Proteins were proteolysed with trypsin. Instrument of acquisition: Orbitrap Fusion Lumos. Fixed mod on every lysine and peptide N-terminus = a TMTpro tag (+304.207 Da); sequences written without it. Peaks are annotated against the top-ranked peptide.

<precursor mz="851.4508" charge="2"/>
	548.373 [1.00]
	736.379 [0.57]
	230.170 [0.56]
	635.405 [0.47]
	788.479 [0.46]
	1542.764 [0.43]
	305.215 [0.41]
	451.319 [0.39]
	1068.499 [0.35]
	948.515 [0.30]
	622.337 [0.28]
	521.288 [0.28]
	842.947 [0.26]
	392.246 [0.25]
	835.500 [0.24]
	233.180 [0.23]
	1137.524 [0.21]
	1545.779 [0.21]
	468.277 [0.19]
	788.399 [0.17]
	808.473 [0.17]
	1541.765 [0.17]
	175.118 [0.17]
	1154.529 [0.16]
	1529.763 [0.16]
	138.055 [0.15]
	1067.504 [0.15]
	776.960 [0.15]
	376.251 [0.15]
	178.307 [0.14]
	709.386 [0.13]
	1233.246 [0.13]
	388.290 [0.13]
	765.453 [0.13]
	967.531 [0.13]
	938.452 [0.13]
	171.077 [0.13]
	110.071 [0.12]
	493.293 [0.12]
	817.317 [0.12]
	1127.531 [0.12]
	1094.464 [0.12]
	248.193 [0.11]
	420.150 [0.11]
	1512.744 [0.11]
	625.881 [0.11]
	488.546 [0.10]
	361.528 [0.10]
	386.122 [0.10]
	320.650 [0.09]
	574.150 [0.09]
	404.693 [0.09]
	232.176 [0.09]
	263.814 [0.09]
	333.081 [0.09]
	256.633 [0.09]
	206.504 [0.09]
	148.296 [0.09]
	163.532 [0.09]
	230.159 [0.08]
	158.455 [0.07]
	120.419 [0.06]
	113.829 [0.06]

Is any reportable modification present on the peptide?
Yes, namely oxidation on W5.

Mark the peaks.
tag ion: 305.215
b(1): 392.246
y(1): 451.319
a(2): 493.293
b(2): 521.288
y(2): 548.373
b(3): 622.337
y(3): 635.405
b(4): 736.379
b(5): 938.452
y(5)-H2O: 948.515
b(6): 1067.504
b(7): 1154.529

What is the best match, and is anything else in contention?
SETNW(ox)ESPK (probable)

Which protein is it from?
Protein LYRIC (Mtdh, Q80WJ7), residues 559 to 567.

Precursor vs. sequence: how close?
Taking 851.4506 as the calculated m/z, the error equals +0.2 ppm.

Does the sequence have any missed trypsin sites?
It has none.

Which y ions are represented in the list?
y1, y2 and y3.